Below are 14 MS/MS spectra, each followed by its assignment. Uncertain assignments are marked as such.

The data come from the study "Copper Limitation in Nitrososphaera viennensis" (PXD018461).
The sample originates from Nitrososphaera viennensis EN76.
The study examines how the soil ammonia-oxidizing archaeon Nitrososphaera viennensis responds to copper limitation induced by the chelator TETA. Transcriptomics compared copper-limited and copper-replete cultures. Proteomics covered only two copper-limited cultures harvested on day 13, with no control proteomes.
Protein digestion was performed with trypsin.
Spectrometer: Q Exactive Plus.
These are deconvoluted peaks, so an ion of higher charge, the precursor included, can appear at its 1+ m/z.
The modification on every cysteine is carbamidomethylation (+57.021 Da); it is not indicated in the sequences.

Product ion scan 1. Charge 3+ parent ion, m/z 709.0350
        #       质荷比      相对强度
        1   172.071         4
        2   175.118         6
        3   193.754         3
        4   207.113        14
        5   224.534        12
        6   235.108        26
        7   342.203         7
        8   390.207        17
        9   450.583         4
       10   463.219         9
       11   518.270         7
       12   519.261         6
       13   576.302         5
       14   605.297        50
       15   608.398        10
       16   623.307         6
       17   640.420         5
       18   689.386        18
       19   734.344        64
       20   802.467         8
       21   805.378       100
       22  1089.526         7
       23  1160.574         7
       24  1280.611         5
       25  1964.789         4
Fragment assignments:
y1 175.118
y4 390.207
y5 518.270
y6 605.297
y7 734.344
y8 805.378
y11 1089.526
y12 1160.574
b2 235.108
b4 463.219
b5 576.302
b6 689.386
b7 802.467
a2 207.113
int GN 172.071
int LDL 342.203
Suggested sequence: YALDLLLYAGNLAESQGTGR
Estimated confidence: near certain, 99%
Formula: C94H149N25O31; Protein's organism: Nitrososphaera viennensis

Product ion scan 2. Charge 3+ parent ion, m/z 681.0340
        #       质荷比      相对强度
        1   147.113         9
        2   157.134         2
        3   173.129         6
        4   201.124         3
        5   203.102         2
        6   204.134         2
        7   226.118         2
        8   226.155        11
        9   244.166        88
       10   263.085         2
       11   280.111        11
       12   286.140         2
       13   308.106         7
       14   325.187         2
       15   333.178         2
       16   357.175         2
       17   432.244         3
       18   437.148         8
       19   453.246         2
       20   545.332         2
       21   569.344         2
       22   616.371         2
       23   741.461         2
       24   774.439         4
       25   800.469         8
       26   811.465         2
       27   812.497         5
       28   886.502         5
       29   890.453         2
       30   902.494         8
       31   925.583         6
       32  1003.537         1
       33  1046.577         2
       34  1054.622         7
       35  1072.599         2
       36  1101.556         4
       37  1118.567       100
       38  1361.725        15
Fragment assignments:
y1 147.113
y2 204.134
y3 333.178
y4 432.244
y5 545.332
y6 616.371
y8 774.439
y10 902.494
y12 1072.599
b2 203.102
b3-H2O 286.140
b4-H2O 357.175
Suggested sequence: TTTAPQVQAAGLGASAAIVEGK
Estimated confidence: very likely, 90%
Formula: C87H149N25O31; Protein's organism: Nitrososphaera viennensis

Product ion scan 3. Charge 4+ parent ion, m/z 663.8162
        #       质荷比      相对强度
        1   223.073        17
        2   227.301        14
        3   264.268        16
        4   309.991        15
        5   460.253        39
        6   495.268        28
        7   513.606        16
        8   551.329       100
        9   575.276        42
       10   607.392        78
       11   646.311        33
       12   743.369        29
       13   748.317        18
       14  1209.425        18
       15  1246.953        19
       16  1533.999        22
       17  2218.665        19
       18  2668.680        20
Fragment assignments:
y4 460.253
y5 575.276
y6 646.311
y7 743.369
b6-H2O 748.317
Suggested sequence: EYTKDEPPAESSKYVANPADEGVR
Estimated confidence: toss-up, 60%

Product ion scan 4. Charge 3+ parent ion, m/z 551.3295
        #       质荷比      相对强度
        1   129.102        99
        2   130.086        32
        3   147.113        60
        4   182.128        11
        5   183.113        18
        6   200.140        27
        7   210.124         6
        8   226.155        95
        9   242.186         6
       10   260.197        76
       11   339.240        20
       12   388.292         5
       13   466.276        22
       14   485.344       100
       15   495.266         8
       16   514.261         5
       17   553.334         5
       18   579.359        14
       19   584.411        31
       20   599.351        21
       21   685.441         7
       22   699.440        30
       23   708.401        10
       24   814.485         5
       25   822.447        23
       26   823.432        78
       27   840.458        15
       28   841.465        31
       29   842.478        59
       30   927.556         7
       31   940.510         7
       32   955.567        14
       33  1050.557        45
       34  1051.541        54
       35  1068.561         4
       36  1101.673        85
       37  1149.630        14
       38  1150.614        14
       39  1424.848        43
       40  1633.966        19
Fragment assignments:
y1 147.113
y2 260.197
y3 388.292
y4 485.344
y5 584.411
y6 699.440
y8 927.556
y12 1424.848
b7 840.458
b9 1068.561
y1-H2O 129.102
y1-NH3 130.086
y2-H2O 242.186
b2-H2O 210.124
b4-NH3 466.276
b5-NH3 579.359
b6-NH3 708.401
b7-H2O 822.447
b7-NH3 823.432
b9-H2O 1050.557
b9-NH3 1051.541
b10-H2O 1149.630
b10-NH3 1150.614
a2 200.140
int PK 226.155
int PKI 339.240
int RIED 514.261
Suggested sequence: QVVRIEDIDVPKIK
Estimated confidence: near certain, 99%
Formula: C74H130N20O22; Protein's organism: Nitrososphaera viennensis

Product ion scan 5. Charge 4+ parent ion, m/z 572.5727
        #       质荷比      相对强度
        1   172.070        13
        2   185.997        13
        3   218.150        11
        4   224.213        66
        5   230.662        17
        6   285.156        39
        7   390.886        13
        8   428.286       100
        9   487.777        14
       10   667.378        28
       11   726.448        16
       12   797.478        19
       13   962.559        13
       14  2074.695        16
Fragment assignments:
y2 218.150
y4 428.286
y7 726.448
y8 797.478
b6 667.378
Suggested sequence: VKPDQVIFEAYVTAANLPLAK
Estimated confidence: very likely, 90%
Formula: C107H171N25O30; Protein's organism: Nitrososphaera viennensis

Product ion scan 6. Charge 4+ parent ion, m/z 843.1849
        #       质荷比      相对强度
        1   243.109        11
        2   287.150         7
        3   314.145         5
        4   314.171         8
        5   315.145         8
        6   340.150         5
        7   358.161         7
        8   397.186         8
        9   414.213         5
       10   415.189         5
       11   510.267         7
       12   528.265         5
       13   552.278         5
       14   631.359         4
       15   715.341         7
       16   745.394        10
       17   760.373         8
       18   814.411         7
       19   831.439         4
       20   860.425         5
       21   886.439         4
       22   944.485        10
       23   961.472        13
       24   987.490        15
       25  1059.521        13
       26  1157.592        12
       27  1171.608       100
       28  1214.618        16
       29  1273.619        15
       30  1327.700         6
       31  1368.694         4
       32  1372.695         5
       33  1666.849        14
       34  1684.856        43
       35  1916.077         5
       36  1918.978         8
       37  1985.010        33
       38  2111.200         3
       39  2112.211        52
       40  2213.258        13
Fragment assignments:
y7 745.394
y8 860.425
y9 961.472
y11 1171.608
y18++ 944.485
y19 1985.010
y26++ 1372.695
b2 315.145
b3 414.213
b3-NH3 397.186
b4-NH3 510.267
b12-NH3 1368.694
b18-H2O 1918.978
a2 287.150
int PPGSVN 552.278
Suggested sequence: QWVIVNKPSGFEPPGSVNYVPITDGEQAKGR
Estimated confidence: very likely, 90%
Formula: C152H233N41O46; Protein's organism: Nitrososphaera viennensis

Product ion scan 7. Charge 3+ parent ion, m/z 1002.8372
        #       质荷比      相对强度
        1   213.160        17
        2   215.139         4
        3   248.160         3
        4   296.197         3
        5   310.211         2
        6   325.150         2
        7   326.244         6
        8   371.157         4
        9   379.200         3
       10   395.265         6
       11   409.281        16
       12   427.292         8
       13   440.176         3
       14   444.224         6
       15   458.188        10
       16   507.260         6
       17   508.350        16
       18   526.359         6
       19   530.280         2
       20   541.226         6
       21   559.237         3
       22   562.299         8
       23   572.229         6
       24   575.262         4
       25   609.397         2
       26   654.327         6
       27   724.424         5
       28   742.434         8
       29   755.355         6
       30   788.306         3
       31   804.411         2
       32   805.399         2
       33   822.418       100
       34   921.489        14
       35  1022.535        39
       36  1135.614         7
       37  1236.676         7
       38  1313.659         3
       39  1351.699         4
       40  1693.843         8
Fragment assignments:
y2 248.160
y3 379.200
y4 507.260
y5 654.327
y7 822.418
y8 921.489
y9 1022.535
y10 1135.614
y11 1236.676
y12 1351.699
y16 1693.843
b2 213.160
b3 326.244
b4 427.292
b5 526.359
b7 742.434
b13 1313.659
y7-H2O 804.411
y7-NH3 805.399
b4-H2O 409.281
b5-H2O 508.350
b6-H2O 609.397
b7-H2O 724.424
int LT 215.139
int DPSA 371.157
int PAFQ 444.224
int PSADS 458.188
int PGSTDT 559.237
int PSADSN 572.229
int PAFQM 575.262
Suggested sequence: VILTVTDPSADSNPGSTDTITVPAFQMTK
Estimated confidence: near certain, 99%
Formula: C130H212N32O47S; Protein's organism: Nitrososphaera viennensis

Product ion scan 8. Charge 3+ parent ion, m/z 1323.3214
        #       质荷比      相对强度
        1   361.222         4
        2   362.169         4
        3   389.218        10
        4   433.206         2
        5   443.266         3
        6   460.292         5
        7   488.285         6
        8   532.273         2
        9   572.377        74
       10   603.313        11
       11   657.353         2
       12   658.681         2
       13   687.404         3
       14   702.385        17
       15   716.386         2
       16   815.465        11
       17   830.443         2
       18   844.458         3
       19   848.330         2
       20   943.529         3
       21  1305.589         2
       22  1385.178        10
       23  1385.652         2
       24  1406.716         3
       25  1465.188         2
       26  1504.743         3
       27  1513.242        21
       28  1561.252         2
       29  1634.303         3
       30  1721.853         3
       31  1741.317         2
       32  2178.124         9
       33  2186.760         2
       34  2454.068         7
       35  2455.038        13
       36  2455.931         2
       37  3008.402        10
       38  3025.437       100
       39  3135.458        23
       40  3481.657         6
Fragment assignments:
y5 572.377
y6 687.404
y13 1406.716
y15 1721.853
y19 2178.124
y26 3025.437
b4 389.218
b5 488.285
b6 603.313
b7 702.385
b8 815.465
b9 943.529
y26-NH3 3008.402
y27-H2O 3135.458
a4 361.222
a5 460.292
int FVD 362.169
int AFVD 433.206
Suggested sequence: GLAFVDVLQPCPTYNDINTKEWFSGSNNIDPVTKK
Estimated confidence: very likely, 90%
Formula: C178H271N45O56S; Protein's organism: Nitrososphaera viennensis

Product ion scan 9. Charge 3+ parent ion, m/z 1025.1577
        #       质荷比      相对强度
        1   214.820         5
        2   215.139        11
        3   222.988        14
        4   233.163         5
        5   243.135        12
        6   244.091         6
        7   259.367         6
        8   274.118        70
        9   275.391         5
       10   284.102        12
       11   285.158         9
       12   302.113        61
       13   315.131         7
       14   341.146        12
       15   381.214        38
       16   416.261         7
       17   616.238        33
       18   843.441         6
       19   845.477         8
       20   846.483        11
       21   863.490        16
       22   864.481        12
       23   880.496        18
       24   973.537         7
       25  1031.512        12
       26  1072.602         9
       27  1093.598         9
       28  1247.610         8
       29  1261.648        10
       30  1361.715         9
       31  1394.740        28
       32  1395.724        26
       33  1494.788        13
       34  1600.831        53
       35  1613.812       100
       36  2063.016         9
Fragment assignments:
y3 381.214
y8 880.496
y10 1093.598
y13 1394.740
b2 302.113
b5 616.238
b2-H2O 284.102
a2 274.118
int ANV 285.158
int ANE 315.131
Suggested sequence: DWANELANVYADM[Oxidation]AVSDVNVSGNKISFK
Estimated confidence: toss-up, 60%

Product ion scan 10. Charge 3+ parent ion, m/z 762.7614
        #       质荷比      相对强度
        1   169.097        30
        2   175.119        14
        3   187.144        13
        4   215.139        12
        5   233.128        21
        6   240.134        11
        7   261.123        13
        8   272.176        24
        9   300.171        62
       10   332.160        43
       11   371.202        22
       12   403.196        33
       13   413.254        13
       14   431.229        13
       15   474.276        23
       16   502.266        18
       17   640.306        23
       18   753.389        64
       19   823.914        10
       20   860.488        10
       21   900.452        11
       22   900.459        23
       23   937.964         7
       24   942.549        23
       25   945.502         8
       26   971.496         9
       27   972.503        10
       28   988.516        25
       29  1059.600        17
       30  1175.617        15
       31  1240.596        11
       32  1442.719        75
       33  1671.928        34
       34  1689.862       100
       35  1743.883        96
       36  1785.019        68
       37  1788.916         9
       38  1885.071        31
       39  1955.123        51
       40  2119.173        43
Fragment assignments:
y14 1671.928
y15 1785.019
y16++ 942.549
y17 1955.123
y18++ 1059.600
b2 169.097
b3 332.160
b4 403.196
b5 502.266
int PYAV 431.229
Suggested sequence: APYAVITLENIRDEIIEKAK
Estimated confidence: very likely, 90%
Formula: C103H172N26O32; Protein's organism: Nitrososphaera viennensis

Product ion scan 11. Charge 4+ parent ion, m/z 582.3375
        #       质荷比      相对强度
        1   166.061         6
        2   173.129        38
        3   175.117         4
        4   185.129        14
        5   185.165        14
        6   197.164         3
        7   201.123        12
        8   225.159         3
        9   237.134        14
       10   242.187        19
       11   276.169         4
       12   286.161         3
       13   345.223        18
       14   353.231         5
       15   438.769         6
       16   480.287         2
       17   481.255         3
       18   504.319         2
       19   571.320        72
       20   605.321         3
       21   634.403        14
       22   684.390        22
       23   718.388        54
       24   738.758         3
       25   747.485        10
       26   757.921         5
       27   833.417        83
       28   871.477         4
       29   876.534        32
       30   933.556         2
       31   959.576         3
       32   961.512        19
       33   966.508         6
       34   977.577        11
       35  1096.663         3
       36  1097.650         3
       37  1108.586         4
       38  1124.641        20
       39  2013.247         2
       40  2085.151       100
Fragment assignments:
y1 175.117
y3 345.223
y5 571.320
y5++ 286.161
y6 718.388
y7 833.417
y8 961.512
y8++ 481.255
y9 1108.586
y10++ 605.321
y18 2085.151
b2 242.187
b2-NH3 225.159
int LA 185.129
int FK 276.169
int PVR 353.231
int PVRPLA 634.403
Suggested sequence: IKPVRPLAIETFKDFPEIGR
Estimated confidence: very likely, 90%
Formula: C109H176N28O28; Protein's organism: Nitrososphaera viennensis

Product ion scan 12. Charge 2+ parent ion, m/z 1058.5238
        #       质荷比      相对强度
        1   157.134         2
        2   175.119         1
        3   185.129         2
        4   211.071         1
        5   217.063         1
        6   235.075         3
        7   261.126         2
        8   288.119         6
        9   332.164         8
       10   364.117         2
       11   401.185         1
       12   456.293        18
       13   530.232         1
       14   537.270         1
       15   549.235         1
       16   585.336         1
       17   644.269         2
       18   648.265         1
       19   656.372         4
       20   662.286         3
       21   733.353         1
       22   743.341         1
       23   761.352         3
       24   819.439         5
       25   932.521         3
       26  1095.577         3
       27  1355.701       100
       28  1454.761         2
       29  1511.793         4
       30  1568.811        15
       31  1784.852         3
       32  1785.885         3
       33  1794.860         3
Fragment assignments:
y1 175.119
y4 456.293
y5 585.336
y6 656.372
y7 819.439
y8 932.521
y9 1095.577
y11 1355.701
y12 1454.761
y13 1511.793
y14 1568.811
b2 185.129
b3 332.164
b7 662.286
b8 761.352
b4-H2O 401.185
b5-H2O 530.232
b7-H2O 644.269
b8-H2O 743.341
a2 157.134
a8 733.353
int M[Oxidation]S-H2O 217.063
int M[Oxidation]S 235.075
int IM[Oxidation] 261.126
int M[Oxidation]SE 364.117
int PYYL 537.270
Suggested sequence: AIM[Oxidation]SEGGVPYYLYAEPAIR
Estimated confidence: near certain, 99%
Formula: C97H146N22O29S; Protein's organism: Nitrososphaera viennensis

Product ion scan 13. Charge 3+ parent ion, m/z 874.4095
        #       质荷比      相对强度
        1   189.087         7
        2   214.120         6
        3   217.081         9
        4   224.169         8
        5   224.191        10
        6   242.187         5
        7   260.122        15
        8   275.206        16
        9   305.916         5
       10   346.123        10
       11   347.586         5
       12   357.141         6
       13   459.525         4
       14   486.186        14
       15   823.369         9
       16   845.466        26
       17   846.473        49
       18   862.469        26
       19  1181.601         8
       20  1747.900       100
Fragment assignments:
y2 275.206
y7 846.473
y10 1181.601
b3 260.122
b4-H2O 357.141
b5-H2O 486.186
int TDE 346.123
Suggested sequence: SATDEYM[Oxidation]STHSLTFSTPEMTLKK
Estimated confidence: long shot, 30%
Not ruled out: SATDEYMSTHSLTFSTPEM[Oxidation]TLKK - long shot, 30%

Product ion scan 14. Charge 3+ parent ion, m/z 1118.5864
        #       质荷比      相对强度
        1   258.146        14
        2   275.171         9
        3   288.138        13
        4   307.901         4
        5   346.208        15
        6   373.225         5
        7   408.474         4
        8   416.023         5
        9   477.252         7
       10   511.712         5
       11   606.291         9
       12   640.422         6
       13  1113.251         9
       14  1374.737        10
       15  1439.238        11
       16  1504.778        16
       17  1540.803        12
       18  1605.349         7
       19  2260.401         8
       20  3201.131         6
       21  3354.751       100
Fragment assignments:
y2 275.171
y3 346.208
y4 477.252
y5 606.291
b3 288.138
b24++ 1374.737
b25++ 1439.238
b26++ 1504.778
y2-NH3 258.146
Suggested sequence: VGMIPIARPLVHTLFESMDREEILEMAQK
Estimated confidence: toss-up, 60%